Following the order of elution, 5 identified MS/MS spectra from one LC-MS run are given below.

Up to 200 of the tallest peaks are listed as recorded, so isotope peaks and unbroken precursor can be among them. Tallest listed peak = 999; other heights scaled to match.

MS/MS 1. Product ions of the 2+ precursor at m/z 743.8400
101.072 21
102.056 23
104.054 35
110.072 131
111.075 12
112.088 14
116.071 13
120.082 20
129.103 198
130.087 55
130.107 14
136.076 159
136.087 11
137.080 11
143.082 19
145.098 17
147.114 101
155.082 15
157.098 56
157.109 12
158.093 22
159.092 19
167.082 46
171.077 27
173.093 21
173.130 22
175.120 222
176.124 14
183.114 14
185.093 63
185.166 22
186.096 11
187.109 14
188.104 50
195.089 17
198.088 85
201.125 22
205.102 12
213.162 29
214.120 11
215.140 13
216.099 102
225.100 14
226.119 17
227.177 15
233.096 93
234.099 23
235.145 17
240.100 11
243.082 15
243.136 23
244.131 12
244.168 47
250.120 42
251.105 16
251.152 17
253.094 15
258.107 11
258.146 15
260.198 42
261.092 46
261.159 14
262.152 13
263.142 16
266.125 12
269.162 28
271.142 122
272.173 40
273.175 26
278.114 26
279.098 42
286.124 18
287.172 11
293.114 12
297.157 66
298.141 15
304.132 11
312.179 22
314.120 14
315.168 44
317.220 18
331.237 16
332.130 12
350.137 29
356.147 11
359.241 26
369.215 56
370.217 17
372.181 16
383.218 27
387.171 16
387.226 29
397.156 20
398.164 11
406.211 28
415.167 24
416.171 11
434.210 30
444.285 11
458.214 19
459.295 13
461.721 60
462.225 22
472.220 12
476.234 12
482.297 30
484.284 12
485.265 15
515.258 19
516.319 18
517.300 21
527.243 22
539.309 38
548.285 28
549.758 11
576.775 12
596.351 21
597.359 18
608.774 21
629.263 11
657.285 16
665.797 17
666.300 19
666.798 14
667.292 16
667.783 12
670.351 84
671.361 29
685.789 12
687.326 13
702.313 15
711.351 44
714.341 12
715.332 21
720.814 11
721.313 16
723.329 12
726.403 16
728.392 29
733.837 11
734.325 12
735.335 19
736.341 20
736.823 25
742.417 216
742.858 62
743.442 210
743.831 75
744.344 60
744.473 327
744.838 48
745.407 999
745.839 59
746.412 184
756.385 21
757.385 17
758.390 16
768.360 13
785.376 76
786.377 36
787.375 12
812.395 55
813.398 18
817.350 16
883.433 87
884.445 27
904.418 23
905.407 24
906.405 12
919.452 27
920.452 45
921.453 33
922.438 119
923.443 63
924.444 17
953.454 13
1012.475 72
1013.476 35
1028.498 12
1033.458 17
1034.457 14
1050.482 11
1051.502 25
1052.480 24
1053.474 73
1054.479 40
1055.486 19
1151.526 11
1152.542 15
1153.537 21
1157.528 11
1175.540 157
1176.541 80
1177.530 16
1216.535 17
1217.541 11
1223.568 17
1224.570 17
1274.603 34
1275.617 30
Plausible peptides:
1. GVNYMHDMGVAHR, 0.99
Elemental formula: C62H95N21O18S2
Theoretical neutral mass: 1485.6605 Da
Precursor mass error: +3.3 ppm
Explained intensity: 26%
Precursor neutral mass: 1485.665 Da
Residues the ladder does not order: G9-V10
Peaks accounted for:
mz,ion
175.120,y1
312.179,y2
383.218,y3
539.309,y5
670.351,y6
785.376,y7
922.438,y8
461.721,y8++
1053.474,y9
527.243,y9++
1216.535,y10
608.774,y10++
665.797,y11++
715.332,y12++
157.098,b2
271.142,b3
434.210,b4
702.313,b6
157.109,y1-H2O
158.093,y1-NH3
904.418,y8-H2O
905.407,y8-NH3
657.285,y11-NH3++
129.103,a2
406.211,a4
735.335,precursor-NH3++
104.054,immonium M
110.072,immonium H
112.088,immonium R-NH3
136.076,immonium Y
111.075,immonium H iso1
130.107,a2 iso1
137.080,immonium Y iso1
176.124,y1 iso1
462.225,y8++ iso1
666.300,y11++ iso1
666.798,y11++ iso2
786.377,y7 iso1
787.375,y7 iso2
906.405,y8-NH3 iso1
923.443,y8 iso1
924.444,y8 iso2
1054.479,y9 iso1
1055.486,y9 iso2
1217.541,y10 iso1

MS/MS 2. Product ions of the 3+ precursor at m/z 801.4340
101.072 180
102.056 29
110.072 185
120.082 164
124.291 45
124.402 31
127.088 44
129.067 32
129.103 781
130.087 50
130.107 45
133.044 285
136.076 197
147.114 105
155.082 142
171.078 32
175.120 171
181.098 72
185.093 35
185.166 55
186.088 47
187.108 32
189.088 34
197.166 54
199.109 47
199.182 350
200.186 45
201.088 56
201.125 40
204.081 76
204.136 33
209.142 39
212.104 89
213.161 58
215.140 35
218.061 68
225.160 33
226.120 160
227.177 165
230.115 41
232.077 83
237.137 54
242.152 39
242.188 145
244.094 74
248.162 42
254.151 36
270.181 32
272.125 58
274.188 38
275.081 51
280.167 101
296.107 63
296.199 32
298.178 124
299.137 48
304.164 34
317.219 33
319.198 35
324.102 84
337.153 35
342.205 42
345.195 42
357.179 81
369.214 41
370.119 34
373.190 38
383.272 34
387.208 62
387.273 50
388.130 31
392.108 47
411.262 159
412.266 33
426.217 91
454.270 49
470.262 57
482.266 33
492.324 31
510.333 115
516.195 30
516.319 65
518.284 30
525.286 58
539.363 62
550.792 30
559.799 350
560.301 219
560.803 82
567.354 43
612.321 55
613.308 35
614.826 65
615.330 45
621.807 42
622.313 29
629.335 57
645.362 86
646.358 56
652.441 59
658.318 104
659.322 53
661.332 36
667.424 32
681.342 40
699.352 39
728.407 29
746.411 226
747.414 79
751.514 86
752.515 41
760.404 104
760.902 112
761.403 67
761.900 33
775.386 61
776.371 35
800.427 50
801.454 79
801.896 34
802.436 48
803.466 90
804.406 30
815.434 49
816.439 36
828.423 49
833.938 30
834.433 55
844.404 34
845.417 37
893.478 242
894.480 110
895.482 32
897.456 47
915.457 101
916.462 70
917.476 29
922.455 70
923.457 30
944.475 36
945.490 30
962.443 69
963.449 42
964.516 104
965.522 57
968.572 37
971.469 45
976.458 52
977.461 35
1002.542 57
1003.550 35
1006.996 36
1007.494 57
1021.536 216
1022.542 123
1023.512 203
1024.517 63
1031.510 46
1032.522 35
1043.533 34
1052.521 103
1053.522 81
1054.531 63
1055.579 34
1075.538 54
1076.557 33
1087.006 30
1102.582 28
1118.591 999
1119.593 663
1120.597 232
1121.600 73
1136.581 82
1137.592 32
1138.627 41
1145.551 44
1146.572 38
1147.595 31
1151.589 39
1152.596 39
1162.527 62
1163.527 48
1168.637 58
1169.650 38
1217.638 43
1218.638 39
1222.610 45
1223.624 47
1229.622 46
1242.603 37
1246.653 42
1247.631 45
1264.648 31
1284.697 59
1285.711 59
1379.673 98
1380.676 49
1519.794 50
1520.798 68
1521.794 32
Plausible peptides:
1. IKPTVLVGC(+57.02)STQPGAFTEEIVR, 0.99
Elemental formula: C106H176N28O33S
Theoretical neutral mass: 2401.2675 Da
Precursor mass error: +5.3 ppm
Explained intensity: 44%
Precursor neutral mass: 2401.280 Da
Residues the ladder does not order: I1-K2, P3-V5, G8-C9, S10-T11
Peaks accounted for:
mz,ion
175.120,y1
274.188,y2
387.273,y3
516.319,y4
645.362,y5
746.411,y6
893.478,y7
964.516,y8
1021.536,y9
1118.591,y10
559.799,y10++
1246.653,y11
242.188,b2
539.363,b5
270.181,b5++
652.441,b6
751.514,b7
968.572,b9
1284.697,b12
728.407,y6-H2O
550.792,y10-H2O++
1229.622,y11-NH3
614.826,y11-H2O++
1023.512,y19-H2O++
1136.581,y21-NH3++
225.160,b2-NH3
1138.627,b11-H2O
226.120,int(PGA)
280.167,int(PTV-H2O)
298.178,int(PTV)
342.205,int(EIV)
373.190,int(PGAF)
411.262,int(PTVL)
510.333,int(PTVLV)
567.354,int(PTVLVG)
101.072,immonium Q
102.056,immonium E
120.082,immonium F
133.044,immonium C(cam)
412.266,int(PTVL) iso1
560.301,y10++ iso1
560.803,y10++ iso2
615.330,y11-H2O++ iso1
747.414,y6 iso1
752.515,b7 iso1
894.480,y7 iso1
895.482,y7 iso2
965.522,y8 iso1
1022.542,y9 iso1
1119.593,y10 iso1
1120.597,y10 iso2
1121.600,y10 iso3
1285.711,b12 iso1
Looks chimeric with: LLC(+57.02)AC(+57.02)NFPSIAVHSGLPQEER, 3+, precursor 800.06. Ions: b2 227.177, y2 304.164, b3 387.208, y5 658.318, y7 828.423, y8 915.457, y9 1052.521, y10 1151.589, y14 1519.794

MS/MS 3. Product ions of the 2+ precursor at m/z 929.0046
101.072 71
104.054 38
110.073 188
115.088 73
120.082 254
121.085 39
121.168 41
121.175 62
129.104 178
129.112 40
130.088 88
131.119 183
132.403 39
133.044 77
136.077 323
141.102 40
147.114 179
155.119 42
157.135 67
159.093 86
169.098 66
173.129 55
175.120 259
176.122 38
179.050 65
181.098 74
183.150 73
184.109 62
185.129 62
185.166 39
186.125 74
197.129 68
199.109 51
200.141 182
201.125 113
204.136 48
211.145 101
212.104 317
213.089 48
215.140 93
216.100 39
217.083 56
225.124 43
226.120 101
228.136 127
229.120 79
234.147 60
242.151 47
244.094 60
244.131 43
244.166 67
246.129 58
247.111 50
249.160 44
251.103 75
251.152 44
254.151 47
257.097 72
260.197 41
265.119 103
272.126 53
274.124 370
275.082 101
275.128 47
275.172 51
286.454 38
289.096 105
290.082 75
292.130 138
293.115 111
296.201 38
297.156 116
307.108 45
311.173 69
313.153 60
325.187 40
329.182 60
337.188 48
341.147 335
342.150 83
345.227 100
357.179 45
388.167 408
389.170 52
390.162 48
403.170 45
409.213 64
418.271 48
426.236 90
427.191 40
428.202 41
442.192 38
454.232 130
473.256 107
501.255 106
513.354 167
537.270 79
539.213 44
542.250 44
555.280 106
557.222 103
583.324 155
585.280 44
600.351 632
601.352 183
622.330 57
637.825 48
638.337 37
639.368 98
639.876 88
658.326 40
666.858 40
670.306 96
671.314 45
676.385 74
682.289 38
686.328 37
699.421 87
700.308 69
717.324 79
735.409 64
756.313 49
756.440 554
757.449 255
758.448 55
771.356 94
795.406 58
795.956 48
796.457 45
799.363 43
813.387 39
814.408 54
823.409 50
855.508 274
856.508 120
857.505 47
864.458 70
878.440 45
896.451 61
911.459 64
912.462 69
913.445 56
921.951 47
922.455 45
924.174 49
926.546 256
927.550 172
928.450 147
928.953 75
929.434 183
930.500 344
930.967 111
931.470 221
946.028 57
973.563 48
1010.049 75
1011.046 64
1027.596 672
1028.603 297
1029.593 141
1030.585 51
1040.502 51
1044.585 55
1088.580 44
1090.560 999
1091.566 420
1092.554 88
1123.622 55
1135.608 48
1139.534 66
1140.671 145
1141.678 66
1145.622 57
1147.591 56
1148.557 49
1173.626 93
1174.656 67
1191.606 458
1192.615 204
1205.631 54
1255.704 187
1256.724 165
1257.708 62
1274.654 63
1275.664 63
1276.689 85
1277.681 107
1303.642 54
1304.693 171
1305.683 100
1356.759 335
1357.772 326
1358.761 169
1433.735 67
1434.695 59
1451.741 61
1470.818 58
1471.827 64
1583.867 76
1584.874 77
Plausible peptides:
1. LC(+57.02)NITDITAVGVPASGLR, 0.99
Elemental formula: C79H137N23O26S
Theoretical neutral mass: 1855.9826 Da
Precursor mass error: +6.5 ppm
Explained intensity: 35%
Precursor neutral mass: 1855.995 Da
Residues the ladder does not order: L1-C2, P13-S15, G16-L17
Peaks accounted for:
mz,ion
175.120,y1
345.227,y3
600.351,y6
699.421,y7
756.440,y8
855.508,y9
926.546,y10
1027.596,y11
1140.671,y12
1255.704,y13
1356.759,y14
1583.867,y16
274.124,b2
388.167,b3
501.255,b4
717.324,b6
931.470,b8
583.324,y6-NH3
585.280,b5-NH3
700.308,b6-NH3
813.387,b7-NH3
913.445,b8-H2O
246.129,a2
473.256,a4
216.100,int(ASG)
228.136,int(AVG)
254.151,int(GVP)
311.173,int(NIT-H2O)
313.153,int(PASG)
325.187,int(GVPA)
329.182,int(NIT)
426.236,int(PASGL)
133.044,immonium C(cam)
176.122,y1 iso1
275.128,b2 iso1
389.170,b3 iso1
601.352,y6 iso1
757.449,y8 iso1
758.448,y8 iso2
856.508,y9 iso1
857.505,y9 iso2
927.550,y10 iso1
1028.603,y11 iso1
1141.678,y12 iso1
1357.772,y14 iso1
1584.874,y16 iso1

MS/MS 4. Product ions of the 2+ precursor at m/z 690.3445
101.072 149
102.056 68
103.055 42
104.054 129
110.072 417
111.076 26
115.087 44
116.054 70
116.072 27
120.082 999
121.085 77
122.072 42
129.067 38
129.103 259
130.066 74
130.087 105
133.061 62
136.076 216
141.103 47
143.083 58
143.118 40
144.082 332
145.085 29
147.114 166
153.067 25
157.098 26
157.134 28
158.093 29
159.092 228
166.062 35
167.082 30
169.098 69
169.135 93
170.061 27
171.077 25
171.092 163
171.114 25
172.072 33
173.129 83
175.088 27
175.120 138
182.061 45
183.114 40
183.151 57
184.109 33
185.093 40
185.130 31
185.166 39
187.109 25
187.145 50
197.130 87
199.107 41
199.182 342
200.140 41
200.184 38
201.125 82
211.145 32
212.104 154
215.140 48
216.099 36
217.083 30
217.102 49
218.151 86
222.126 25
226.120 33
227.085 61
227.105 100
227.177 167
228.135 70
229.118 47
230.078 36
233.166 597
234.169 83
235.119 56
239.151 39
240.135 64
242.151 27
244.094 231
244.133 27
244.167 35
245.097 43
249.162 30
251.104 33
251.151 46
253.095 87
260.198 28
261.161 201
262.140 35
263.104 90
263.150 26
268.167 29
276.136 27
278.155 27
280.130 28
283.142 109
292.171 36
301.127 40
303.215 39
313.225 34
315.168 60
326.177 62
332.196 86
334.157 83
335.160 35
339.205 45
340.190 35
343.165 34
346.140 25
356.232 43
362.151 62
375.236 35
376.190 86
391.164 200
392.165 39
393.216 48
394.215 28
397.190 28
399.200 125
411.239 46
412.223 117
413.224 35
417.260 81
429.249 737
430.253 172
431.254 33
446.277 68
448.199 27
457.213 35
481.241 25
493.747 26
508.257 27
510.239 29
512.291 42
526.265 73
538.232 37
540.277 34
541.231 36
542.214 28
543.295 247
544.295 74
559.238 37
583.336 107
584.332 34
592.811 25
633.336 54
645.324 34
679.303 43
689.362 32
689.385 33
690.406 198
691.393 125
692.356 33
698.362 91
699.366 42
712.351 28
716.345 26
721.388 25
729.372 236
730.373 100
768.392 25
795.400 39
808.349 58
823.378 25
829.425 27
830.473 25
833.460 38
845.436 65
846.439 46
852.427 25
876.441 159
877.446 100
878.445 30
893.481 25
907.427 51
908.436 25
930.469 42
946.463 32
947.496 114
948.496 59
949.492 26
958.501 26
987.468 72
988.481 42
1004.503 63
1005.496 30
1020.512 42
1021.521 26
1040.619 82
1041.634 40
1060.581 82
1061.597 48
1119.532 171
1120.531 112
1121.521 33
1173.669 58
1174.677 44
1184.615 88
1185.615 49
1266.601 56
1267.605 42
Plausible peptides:
1. IFDQFWNPNAK, 0.99
Elemental formula: C66H90N16O17
Theoretical neutral mass: 1378.6670 Da
Precursor mass error: +5.4 ppm
Explained intensity: 46%
Precursor neutral mass: 1378.674 Da
Residues the ladder does not order: none
Peaks accounted for:
mz,ion
147.114,y1
218.151,y2
332.196,y3
429.249,y4
543.295,y5
729.372,y6
876.441,y7
1004.503,y8
1119.532,y9
1266.601,y10
261.161,b2
376.190,b3
129.103,y1-H2O
130.087,y1-NH3
200.140,y2-H2O
201.125,y2-NH3
315.168,y3-NH3
411.239,y4-H2O
412.223,y4-NH3
526.265,y5-NH3
712.351,y6-NH3
987.468,y8-NH3
233.166,a2
184.109,int(NP-CO)
212.104,int(NP)
216.099,int(DQ-CO)
244.094,int(DQ)
263.104,int(FD)
276.136,int(QF)
283.142,int(PNA)
334.157,int(FW)
391.164,int(FDQ)
448.199,int(FWN)
538.232,int(FDQF)
101.072,immonium Q
120.082,immonium F
159.092,immonium W
121.085,immonium F iso1
234.169,a2 iso1
245.097,int(DQ) iso1
335.160,int(FW) iso1
392.165,int(FDQ) iso1
413.224,y4-NH3 iso1
430.253,y4 iso1
431.254,y4 iso2
544.295,y5 iso1
730.373,y6 iso1
877.446,y7 iso1
878.445,y7 iso2
1120.531,y9 iso1
1267.605,y10 iso1
Looks chimeric with: IILDNDTLLLNTVTDNRK, 3+, precursor 691.06. Ions: b2 227.177, y2 303.215, y3 417.260, y5 633.336, y7 833.460, y8 947.496, y9 1060.581, y10 1173.669

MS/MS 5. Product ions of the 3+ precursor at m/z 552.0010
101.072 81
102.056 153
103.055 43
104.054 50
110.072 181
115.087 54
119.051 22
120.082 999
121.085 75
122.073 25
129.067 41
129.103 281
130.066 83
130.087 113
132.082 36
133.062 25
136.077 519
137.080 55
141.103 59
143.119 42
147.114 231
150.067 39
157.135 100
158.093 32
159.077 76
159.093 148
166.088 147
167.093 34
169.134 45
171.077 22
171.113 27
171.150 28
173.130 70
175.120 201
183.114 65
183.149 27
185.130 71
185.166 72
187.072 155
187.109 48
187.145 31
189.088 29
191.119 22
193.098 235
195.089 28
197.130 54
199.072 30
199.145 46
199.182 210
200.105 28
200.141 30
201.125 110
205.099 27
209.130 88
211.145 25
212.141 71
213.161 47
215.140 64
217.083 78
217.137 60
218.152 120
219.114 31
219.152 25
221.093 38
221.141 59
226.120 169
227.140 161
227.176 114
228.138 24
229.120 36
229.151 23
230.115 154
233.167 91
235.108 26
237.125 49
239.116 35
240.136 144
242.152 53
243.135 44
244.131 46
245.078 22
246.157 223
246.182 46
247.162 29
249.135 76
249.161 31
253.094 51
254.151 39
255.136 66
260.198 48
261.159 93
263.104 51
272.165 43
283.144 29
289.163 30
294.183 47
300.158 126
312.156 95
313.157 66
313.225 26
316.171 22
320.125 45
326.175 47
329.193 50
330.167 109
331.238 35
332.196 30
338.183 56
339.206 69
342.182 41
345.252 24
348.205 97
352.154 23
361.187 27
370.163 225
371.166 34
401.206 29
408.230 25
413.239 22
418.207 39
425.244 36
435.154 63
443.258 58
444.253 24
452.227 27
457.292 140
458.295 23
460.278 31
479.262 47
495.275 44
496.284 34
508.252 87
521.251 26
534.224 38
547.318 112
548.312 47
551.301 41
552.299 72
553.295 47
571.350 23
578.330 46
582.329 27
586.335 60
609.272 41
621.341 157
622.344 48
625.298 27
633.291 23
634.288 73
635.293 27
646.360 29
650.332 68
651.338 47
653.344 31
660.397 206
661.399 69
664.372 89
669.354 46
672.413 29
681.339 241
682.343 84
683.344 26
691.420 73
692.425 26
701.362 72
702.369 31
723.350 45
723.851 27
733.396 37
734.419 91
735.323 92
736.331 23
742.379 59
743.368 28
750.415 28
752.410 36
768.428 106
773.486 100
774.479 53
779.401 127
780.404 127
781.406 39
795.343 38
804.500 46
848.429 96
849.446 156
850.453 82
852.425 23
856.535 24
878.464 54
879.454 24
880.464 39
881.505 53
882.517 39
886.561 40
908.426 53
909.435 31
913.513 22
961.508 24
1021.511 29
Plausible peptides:
1. DKPQLSVLLLSEIAK, 0.90
Elemental formula: C75H132N18O23
Theoretical neutral mass: 1652.9713 Da
Precursor mass error: +6.0 ppm
Explained intensity: 16%
Precursor neutral mass: 1652.981 Da
Residues the ladder does not order: D1-K2, P3-L5
Peaks accounted for:
mz,ion
147.114,y1
218.152,y2
331.238,y3
460.278,y4
547.318,y5
660.397,y6
773.486,y7
886.561,y8
244.131,b2
582.329,b5
669.354,b6
768.428,b7
881.505,b8
129.103,y1-H2O
130.087,y1-NH3
200.141,y2-H2O
201.125,y2-NH3
313.225,y3-H2O
443.258,y4-NH3
226.120,b2-H2O
326.175,b6-H2O++
750.415,b7-H2O
101.072,immonium Q
102.056,immonium E
661.399,y6 iso1

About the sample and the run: Origin (species): Candida albicans. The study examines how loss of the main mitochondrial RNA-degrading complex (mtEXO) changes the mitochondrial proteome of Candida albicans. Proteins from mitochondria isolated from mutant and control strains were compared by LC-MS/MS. Conditions of this sample: material: isolated mitochondria; extract: FASP trypsin digest. The protease used was trypsin. These are HCD spectra acquired on LTQ Orbitrap Elite.